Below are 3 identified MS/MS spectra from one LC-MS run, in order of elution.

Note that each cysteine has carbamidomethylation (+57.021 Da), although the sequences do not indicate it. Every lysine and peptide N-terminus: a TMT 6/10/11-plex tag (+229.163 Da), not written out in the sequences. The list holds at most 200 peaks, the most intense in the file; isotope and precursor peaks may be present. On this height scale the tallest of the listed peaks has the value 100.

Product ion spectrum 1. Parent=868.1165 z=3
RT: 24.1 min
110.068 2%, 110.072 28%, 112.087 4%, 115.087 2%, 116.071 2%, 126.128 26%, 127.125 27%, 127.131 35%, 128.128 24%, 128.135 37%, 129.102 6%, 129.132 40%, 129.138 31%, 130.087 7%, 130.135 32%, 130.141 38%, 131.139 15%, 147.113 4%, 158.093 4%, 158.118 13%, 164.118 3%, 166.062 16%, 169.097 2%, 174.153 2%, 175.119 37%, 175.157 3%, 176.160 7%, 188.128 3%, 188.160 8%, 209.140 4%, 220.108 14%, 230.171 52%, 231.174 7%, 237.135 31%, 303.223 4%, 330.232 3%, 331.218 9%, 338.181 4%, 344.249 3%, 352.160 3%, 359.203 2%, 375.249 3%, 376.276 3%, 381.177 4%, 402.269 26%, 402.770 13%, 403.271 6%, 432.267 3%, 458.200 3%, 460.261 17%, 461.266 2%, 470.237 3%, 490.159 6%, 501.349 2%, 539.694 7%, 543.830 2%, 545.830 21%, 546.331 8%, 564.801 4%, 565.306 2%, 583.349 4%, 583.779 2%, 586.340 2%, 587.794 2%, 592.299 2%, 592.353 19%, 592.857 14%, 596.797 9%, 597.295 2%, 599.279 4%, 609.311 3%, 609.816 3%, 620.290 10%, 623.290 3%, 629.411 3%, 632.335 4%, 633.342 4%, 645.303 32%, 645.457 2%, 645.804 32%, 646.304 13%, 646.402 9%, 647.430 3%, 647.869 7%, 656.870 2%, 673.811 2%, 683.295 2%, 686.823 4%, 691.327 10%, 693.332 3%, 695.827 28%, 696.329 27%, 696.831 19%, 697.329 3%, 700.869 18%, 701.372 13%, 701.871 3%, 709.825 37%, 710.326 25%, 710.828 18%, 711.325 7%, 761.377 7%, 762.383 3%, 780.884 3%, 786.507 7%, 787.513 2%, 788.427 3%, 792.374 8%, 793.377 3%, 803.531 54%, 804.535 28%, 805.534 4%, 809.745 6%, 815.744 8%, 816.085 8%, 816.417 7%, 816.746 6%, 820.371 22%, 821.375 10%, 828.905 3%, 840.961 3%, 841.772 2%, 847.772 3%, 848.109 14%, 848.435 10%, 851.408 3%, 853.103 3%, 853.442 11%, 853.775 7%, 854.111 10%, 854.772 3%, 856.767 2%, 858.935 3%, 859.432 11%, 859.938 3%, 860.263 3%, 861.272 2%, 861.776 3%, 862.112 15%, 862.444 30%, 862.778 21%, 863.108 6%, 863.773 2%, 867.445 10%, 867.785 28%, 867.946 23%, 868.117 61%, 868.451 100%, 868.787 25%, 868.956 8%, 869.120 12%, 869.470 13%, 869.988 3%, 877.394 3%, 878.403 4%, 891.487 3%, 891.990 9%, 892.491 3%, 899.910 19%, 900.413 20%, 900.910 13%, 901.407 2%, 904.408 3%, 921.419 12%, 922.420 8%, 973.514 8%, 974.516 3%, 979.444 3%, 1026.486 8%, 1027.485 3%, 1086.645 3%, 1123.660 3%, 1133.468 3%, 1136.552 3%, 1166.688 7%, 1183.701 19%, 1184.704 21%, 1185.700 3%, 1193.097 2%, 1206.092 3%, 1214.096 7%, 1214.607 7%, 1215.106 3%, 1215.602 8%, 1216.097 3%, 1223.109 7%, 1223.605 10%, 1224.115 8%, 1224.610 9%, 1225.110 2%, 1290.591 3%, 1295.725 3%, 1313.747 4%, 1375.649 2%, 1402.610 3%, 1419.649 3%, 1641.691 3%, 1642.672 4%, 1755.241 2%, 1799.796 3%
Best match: TECAETPRDEPPADGTLKR at M+1
ID confidence: 0.99
Protein match: Serine/threonine-protein phosphatase 5 (Ppp5c, Q60676) | Location: 9-27 | Protein's organism: Mus musculus
Peak labels:
y1 175.119
y3 645.457
y5 803.531
y5++ 402.269
y8 1086.645
y8++ 543.830
y9 1183.701
y9++ 592.353
y10++ 656.870
y13++ 840.961
y14++ 891.487
b1 331.218
b2 460.261
b3 620.290
b4 691.327
b5 820.371
b6 921.419
b8++ 587.794
b9++ 645.303
b10++ 709.825
b14++ 899.910
y1-NH3 158.093
y5-NH3 786.507
y9-H2O++ 583.349
y10-NH3 1295.725
y10-H2O++ 647.869
b17-H2O++ 1026.486
a1 303.223
a2 432.267
a3 592.299
a5 792.374
precursor-H2O+++ 861.776
precursor-NH3+++ 862.112
precursor+++ 867.785
int(PA) 169.097
int(PPAD) 381.177
int(TPRD) 470.237
int(ECAE) 490.159
imm R-NH3 112.087
whole tag 230.171
reporter ion 126.128
reporter ion 127.125
reporter ion 127.131
reporter ion 128.128
reporter ion 128.135
reporter ion 129.132
reporter ion 129.138
reporter ion 130.135
reporter ion 130.141
reporter ion 131.139
whole tag isotope 231.174
y5++ isotope 402.770
y5++ 2nd isotope 403.271
b2 isotope 461.266
y9++ isotope 592.857
b9++ isotope 645.804
b9++ 2nd isotope 646.304
b10++ isotope 710.326
b10++ 2nd isotope 710.828
b10++ 3rd isotope 711.325
y5-NH3 isotope 787.513
a5 isotope 793.377
y5 isotope 804.535
y5 2nd isotope 805.534
b5 isotope 821.375
precursor-NH3+++ isotope 862.444
precursor-NH3+++ 2nd isotope 862.778
precursor-NH3+++ 3rd isotope 863.108
precursor+++ isotope 868.117
precursor+++ 2nd isotope 868.451
precursor+++ 3rd isotope 868.787
y14++ isotope 891.990
y14++ 2nd isotope 892.491
b14++ isotope 900.413
b14++ 2nd isotope 900.910
b14++ 3rd isotope 901.407
b6 isotope 922.420
y9 isotope 1184.704
y9 2nd isotope 1185.700

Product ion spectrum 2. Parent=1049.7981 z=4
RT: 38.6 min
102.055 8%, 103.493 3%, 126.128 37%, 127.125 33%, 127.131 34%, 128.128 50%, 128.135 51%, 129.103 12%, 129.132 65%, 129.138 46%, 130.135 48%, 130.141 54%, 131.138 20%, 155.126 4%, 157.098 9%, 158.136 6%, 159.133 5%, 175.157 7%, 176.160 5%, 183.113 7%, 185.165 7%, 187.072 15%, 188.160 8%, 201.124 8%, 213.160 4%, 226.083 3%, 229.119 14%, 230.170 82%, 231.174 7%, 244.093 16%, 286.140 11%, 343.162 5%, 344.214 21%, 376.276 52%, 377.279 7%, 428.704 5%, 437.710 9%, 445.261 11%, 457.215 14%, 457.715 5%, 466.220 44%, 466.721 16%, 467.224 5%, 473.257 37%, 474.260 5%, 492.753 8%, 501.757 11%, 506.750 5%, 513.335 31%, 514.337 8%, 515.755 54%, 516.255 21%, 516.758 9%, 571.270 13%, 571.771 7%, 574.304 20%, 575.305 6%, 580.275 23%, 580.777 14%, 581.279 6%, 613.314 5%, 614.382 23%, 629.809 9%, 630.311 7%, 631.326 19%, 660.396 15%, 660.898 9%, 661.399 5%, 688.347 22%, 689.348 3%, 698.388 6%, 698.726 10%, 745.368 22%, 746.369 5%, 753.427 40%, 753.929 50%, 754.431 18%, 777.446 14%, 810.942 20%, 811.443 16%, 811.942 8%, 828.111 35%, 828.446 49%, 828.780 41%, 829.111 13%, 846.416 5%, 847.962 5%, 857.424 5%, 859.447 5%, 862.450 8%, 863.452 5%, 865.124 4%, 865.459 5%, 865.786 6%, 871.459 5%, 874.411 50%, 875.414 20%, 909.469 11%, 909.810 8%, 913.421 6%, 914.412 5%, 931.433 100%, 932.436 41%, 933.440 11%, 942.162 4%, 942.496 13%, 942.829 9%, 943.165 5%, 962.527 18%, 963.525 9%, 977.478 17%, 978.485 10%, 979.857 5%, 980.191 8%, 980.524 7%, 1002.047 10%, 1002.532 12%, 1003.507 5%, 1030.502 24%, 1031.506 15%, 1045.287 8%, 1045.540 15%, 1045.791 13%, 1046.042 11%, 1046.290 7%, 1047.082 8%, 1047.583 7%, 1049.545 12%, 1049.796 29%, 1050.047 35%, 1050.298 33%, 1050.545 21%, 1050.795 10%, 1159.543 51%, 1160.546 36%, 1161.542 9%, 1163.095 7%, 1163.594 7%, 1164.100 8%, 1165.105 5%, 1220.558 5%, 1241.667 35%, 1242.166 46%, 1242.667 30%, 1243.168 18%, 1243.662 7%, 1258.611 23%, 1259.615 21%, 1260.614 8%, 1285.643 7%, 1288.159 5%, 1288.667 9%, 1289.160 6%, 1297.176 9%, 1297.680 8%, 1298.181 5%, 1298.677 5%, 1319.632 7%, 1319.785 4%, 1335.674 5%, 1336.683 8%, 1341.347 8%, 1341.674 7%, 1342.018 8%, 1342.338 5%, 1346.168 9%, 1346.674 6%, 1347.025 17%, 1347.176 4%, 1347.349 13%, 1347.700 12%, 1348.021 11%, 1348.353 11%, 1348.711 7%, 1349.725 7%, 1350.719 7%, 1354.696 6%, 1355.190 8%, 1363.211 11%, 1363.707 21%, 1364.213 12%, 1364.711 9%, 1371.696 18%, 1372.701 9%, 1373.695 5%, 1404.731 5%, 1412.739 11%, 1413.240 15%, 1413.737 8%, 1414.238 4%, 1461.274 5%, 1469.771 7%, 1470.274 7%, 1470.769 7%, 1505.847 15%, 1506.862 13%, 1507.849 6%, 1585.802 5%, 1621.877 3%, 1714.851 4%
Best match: NETGGGEGVEVLVNEPYEKDDGEKGQYTHK at M+1
ID confidence: 0.98
Protein match: Phosphatidylinositol transfer protein alpha isoform (Pitpna, P53810) | Location: 32-61 | Protein's organism: Mus musculus
Peak labels:
y1 376.276
y2 513.335
y3 614.382
y4 777.446
y6 962.527
y7 1319.785
y7++ 660.396
y9 1505.847
y9++ 753.427
y10++ 810.942
y12++ 1047.082
y12+++ 698.388
y15++ 1241.667
y15+++ 828.111
y17++ 1363.211
y18++ 1412.739
y18+++ 942.162
y19+++ 979.857
b1 344.214
b2 473.257
b3 574.304
b4 631.326
b5 688.347
b6 745.368
b7 874.411
b8 931.433
b9 1030.502
b10 1159.543
b11 1258.611
b12 1371.696
b20++ 1288.159
y11-H2O++ 859.447
y16-H2O++ 1297.176
y17-NH3++ 1354.696
b4-H2O 613.314
b8-H2O 913.421
b8-NH3 914.412
a2 445.261
a7 846.416
precursor-NH3++++ 1045.287
precursor++++ 1049.545
int(GV-CO) 129.103
int(GV) 157.098
int(VL-CO) 185.165
int(GE) 187.072
int(VE-CO) 201.124
int(VL) 213.160
int(NE-H2O) 226.083
int(VE) 229.119
int(NE) 244.093
int(EGV) 286.140
int(VNE) 343.162
int(PYEKD) 862.450
int(PYEKDD) 977.478
imm E 102.055
whole tag 230.170
reporter ion 126.128
reporter ion 127.125
reporter ion 127.131
reporter ion 128.128
reporter ion 128.135
reporter ion 129.132
reporter ion 129.138
reporter ion 130.135
reporter ion 130.141
reporter ion 131.138
whole tag isotope 231.174
y1 isotope 377.279
b2 isotope 474.260
y2 isotope 514.337
b3 isotope 575.305
y7++ isotope 660.898
y7++ 2nd isotope 661.399
b5 isotope 689.348
y12+++ isotope 698.726
b6 isotope 746.369
y9++ isotope 753.929
y9++ 2nd isotope 754.431
y10++ isotope 811.443
y10++ 2nd isotope 811.942
y15+++ isotope 828.446
y15+++ 2nd isotope 828.780
y15+++ 3rd isotope 829.111
int(PYEKD) isotope 863.452
b7 isotope 875.414
b8 isotope 932.436
b8 2nd isotope 933.440
y18+++ isotope 942.496
y18+++ 2nd isotope 942.829
y18+++ 3rd isotope 943.165
y6 isotope 963.525
int(PYEKDD) isotope 978.485
y19+++ isotope 980.191
y19+++ 2nd isotope 980.524
b9 isotope 1031.506
precursor-NH3++++ isotope 1045.540
precursor-NH3++++ 2nd isotope 1045.791
precursor-NH3++++ 3rd isotope 1046.042
y12++ isotope 1047.583
precursor++++ isotope 1049.796
precursor++++ 2nd isotope 1050.047
precursor++++ 3rd isotope 1050.298
b10 isotope 1160.546
b10 2nd isotope 1161.542
y15++ isotope 1242.166
y15++ 2nd isotope 1242.667
y15++ 3rd isotope 1243.168
b11 isotope 1259.615
b11 2nd isotope 1260.614
b20++ isotope 1288.667
b20++ 2nd isotope 1289.160
y16-H2O++ isotope 1297.680
y16-H2O++ 2nd isotope 1298.181
y16-H2O++ 3rd isotope 1298.677
y17-NH3++ isotope 1355.190
y17++ isotope 1363.707
y17++ 2nd isotope 1364.213
y17++ 3rd isotope 1364.711
b12 isotope 1372.701
b12 2nd isotope 1373.695
y18++ isotope 1413.240
y18++ 2nd isotope 1413.737
y18++ 3rd isotope 1414.238
y9 isotope 1506.862

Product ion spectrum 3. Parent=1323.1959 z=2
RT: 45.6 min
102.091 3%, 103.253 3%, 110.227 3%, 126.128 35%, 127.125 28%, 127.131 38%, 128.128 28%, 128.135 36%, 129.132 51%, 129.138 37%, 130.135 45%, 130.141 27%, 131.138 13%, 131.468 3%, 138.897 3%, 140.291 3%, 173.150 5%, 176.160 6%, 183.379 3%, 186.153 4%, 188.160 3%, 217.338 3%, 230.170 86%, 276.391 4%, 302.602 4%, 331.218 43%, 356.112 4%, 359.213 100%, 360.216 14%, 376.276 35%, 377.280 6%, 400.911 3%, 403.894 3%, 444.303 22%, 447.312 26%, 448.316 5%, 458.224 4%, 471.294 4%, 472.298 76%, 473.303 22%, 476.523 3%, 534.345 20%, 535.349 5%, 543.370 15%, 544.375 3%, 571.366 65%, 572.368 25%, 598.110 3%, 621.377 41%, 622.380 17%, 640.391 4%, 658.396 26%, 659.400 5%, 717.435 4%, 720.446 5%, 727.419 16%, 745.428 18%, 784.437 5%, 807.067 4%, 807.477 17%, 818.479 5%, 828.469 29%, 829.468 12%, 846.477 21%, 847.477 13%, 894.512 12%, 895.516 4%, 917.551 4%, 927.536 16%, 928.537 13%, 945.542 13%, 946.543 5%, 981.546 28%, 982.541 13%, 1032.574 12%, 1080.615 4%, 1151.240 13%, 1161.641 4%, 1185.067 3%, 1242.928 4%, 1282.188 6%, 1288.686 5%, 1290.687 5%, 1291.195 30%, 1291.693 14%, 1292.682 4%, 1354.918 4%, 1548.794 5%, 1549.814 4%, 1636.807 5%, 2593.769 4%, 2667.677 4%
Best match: ELVSSTVSGAQEM(ox)VSSSVSSAK at M+1
ID confidence: 0.99
Protein match: Perilipin-3 (Plin3, Q9DBG5) | Location: 123-144 | Protein's organism: Mus musculus
Peak labels:
y1 376.276
y2 447.312
y3 534.345
y4 621.377
y5 720.446
y6 807.477
y7 894.512
y8 981.546
y9 1080.615
b1 359.213
b2 472.298
b3 571.366
b4 658.396
b5 745.428
b6 846.477
b7 945.542
b8 1032.574
b11 1288.686
y11-CH4SO 1292.682
b4-H2O 640.391
b5-H2O 727.419
b6-H2O 828.469
b7-H2O 927.536
a1 331.218
a2 444.303
a3 543.370
a5 717.435
a6 818.479
a7 917.551
precursor-CH4SO++ 1290.687
whole tag 230.170
reporter ion 126.128
reporter ion 127.125
reporter ion 127.131
reporter ion 128.128
reporter ion 128.135
reporter ion 129.132
reporter ion 129.138
reporter ion 130.135
reporter ion 130.141
reporter ion 131.138
b1 isotope 360.216
y1 isotope 377.280
y2 isotope 448.316
b2 isotope 473.303
y3 isotope 535.349
a3 isotope 544.375
b3 isotope 572.368
y4 isotope 622.380
b4 isotope 659.400
b6-H2O isotope 829.468
b6 isotope 847.477
y7 isotope 895.516
b7-H2O isotope 928.537
b7 isotope 946.543
y8 isotope 982.541
precursor-CH4SO++ isotope 1291.195
precursor-CH4SO++ 2nd isotope 1291.693

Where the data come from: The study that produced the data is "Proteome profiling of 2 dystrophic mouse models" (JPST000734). Sample species: Mus musculus. Proteolysis: trypsin. Tandem mass spectra were obtained on Q Exactive by means of HCD fragmentation.